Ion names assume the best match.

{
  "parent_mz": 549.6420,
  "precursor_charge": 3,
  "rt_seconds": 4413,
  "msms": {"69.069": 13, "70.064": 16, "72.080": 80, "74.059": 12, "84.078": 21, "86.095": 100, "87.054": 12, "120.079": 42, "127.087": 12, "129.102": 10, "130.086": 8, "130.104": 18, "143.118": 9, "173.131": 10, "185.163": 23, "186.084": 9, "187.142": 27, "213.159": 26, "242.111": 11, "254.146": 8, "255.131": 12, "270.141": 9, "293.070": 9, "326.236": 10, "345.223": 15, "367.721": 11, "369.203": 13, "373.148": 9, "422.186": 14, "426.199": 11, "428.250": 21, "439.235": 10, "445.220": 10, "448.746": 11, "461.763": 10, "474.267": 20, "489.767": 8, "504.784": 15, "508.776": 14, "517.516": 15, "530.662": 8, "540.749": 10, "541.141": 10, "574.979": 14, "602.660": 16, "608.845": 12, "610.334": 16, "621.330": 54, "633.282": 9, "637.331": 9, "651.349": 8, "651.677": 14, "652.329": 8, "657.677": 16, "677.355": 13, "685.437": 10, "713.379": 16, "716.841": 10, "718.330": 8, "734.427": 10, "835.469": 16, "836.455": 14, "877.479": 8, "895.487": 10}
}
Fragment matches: 70.064 = immonium P, 72.080 = immonium V, 74.059 = immonium T, 86.095 = immonium L/I, 87.054 = immonium N, 120.079 = immonium F, 185.163 = a2, 213.159 = b2, 345.223 = y3, 367.721 = y6 2+, 428.250 = b4, 474.267 = y4, 610.334 = y11 2+, 621.330 = y5, 713.379 = b7, 734.427 = y6, 835.469 = y7, 895.487 = b9-H2O
Best hit: LVNTPSTVTIFEAVR
Chance of being right: 99%
Calculated mass: 1645.9039 Da
Matched intensity: 48%
Cleavages seen: 8 of 14
Protein match: DA protein (A0A6C0TJ96)
Location: 250-264
Measured neutral mass: 1645.904 Da

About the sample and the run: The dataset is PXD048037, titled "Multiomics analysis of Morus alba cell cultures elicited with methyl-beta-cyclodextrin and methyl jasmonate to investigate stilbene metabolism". Derived from Morus alba. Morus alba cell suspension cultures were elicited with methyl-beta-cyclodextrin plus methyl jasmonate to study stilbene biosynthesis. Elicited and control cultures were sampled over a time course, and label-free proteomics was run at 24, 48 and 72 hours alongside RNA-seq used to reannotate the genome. Proteolysis: trypsin. MS instrument: 6550 iFunnel Q-TOF LC/MS | fragmentation: CID.